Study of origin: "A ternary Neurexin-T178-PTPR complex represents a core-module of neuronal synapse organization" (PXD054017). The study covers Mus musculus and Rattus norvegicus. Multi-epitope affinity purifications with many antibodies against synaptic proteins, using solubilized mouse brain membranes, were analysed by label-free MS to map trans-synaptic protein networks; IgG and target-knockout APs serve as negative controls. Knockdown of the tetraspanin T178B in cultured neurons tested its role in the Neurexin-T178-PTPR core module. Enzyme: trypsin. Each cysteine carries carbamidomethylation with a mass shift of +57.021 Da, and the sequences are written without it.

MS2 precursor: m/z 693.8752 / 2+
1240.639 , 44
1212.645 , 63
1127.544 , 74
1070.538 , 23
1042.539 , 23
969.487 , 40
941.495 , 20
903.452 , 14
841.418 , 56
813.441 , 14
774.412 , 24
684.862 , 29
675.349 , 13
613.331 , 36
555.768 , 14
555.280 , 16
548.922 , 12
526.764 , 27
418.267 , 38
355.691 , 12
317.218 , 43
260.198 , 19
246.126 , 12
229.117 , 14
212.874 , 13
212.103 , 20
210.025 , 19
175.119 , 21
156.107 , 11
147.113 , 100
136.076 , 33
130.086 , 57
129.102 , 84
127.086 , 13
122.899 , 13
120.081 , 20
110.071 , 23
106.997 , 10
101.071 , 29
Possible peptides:
- [Formyl]-ISVREPMQTGIK (highly likely)
Modified residues: formylation on the N-terminus
Chemical formula: C59H103N17O19S
Mass error: +1.6 ppm
Explained intensity: 77%
Bonds covered: 9 of 11
Measured neutral mass: 1385.736 Da
Residues whose order the peaks leave open: I1-S2, V3-R4
Annotation:
mz,ion
147.113,y1 +K
260.198,y2 +I
317.218,y3 +G
418.267,y4 +T
774.412,y7 +PMQ
903.452,y8 +E
229.117,b2 +[Formyl]-IS
613.331,b5 +VRE
355.691,b6 2+ +P
841.418,b7 +M
969.487,b8 +Q
1070.538,b9 +T
1127.544,b10 +G
1240.639,b11 +I
129.102,y1-H2O
130.086,y1-NH3
1042.539,y9-NH3
526.764,b9-H2O 2+
555.280,b10-H2O 2+
555.768,b10-NH3 2+
1212.645,a11
684.862,precursor-H2O 2+
101.071,imm. Q